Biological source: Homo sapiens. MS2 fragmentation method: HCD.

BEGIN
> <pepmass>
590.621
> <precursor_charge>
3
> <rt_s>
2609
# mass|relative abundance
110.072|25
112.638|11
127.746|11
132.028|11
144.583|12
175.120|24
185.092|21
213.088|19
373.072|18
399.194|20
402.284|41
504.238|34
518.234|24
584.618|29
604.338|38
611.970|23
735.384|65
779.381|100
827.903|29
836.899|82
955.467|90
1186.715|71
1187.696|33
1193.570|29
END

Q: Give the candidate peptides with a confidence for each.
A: PDGGHLTHGYMSDVKR (firm, 99%)

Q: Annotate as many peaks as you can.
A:
779.381 → y14++
955.467 → y8
836.899 → y15++
735.384 → y6
402.284 → y3
604.338 → y5
1193.570 → y10
827.903 → y15-H2O++
584.618 → p-H2O+++
110.072 → imm H
175.120 → y1
518.234 → b10++
185.092 → a2
399.194 → b8-H2O++
213.088 → b2

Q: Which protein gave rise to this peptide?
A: Serine hydroxymethyltransferase, mitochondrial (SHMT2, P34897), residues 167 to 182.